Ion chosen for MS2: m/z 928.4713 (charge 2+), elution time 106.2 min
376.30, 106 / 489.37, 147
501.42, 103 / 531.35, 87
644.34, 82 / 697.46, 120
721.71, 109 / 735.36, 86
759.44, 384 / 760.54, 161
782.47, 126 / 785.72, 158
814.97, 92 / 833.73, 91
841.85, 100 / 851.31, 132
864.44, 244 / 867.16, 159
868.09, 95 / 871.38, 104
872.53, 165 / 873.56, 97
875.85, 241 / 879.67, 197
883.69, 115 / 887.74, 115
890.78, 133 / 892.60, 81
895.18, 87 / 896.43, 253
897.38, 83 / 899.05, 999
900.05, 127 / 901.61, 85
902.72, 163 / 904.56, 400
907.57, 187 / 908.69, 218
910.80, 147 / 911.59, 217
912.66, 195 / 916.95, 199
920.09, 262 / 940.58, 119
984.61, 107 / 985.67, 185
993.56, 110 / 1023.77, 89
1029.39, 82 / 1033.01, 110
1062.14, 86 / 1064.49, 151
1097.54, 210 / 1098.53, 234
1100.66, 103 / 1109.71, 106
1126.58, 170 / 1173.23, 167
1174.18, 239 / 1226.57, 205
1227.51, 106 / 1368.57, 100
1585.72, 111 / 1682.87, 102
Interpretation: (tmt)-ETALDILHNENSDR
Reliability: 90%
Mods: a TMT 6/10/11-plex tag on the N-terminus | Formula: C74[13C]4H127N22[15N]O29 | Theoretical neutral mass: 1854.9275 Da | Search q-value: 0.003 | Residues whose order the peaks leave open: E1-A3, H8-R14
Assignments:
b3	531.35
b4	644.34
b5	759.44
b5 isotope	760.54
y7	871.38
b6	872.53
b6 isotope	873.56
y8	984.61
b7	985.67
y9	1097.54

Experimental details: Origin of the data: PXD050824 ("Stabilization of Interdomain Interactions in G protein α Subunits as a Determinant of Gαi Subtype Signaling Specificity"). Sample from Homo sapiens. The digestion used trypsin. Fragmentation by CID; spectra measured on Orbitrap Fusion. Low-resolution MS/MS; allow 0.5 m/z on fragment masses.